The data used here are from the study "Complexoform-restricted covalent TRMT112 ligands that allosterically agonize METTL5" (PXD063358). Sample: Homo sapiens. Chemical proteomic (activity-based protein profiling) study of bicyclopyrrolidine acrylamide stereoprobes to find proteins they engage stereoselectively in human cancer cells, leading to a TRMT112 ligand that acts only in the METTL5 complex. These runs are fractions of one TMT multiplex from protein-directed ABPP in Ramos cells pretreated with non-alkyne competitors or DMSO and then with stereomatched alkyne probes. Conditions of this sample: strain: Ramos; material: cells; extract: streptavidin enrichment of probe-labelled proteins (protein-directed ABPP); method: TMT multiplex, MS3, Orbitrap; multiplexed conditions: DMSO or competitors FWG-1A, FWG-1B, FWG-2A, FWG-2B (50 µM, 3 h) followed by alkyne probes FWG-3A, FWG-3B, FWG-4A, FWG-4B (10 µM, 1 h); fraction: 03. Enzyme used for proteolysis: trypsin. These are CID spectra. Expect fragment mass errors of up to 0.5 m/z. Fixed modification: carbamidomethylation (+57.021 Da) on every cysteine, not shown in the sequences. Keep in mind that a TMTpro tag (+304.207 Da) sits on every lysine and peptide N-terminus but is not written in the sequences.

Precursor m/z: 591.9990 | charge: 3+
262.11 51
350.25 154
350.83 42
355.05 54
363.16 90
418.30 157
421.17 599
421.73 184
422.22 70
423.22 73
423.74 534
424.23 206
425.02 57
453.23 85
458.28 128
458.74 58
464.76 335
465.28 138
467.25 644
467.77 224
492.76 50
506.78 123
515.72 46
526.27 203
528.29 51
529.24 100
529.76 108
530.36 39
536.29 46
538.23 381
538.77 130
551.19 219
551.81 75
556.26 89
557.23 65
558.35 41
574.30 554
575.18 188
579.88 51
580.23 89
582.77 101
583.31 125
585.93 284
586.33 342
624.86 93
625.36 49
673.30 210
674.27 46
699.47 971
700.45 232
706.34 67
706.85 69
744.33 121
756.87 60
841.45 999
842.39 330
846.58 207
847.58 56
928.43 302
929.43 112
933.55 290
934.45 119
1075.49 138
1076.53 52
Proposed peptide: IPAIFSPAFYTSR (prob. 99%)
Modified residues: only the fixed ones | Chemical formula: C79[13C]7H129N17[15N]2O21 | Precursor mass error: -1.9 ppm | Explained intensity: 72% | Bond coverage: 10 of 12 | Organism: Homo sapiens | Precursor neutral mass: 1772.975 Da
Peak labels:
y2 262.11
y3 363.16
y4 526.27
y5 673.30
y6 744.33
y7 841.45
y7++ 421.17
y8 928.43
y8++ 464.76
y9 1075.49
y9++ 538.23
b1 418.30
b3 586.33
b4 699.47
b4++ 350.25
b5 846.58
b5++ 423.74
b6 933.55
b6++ 467.25
b7++ 515.72
b8++ 551.19
b9++ 624.86
b10++ 706.34
b11++ 756.87
y9-H2O++ 529.24
b6-H2O++ 458.28
b7-H2O++ 506.78
y5 isotope 674.27
b4 isotope 700.45
y7 isotope 842.39
b5 isotope 847.58
y8 isotope 929.43
b6 isotope 934.45
y9 isotope 1076.53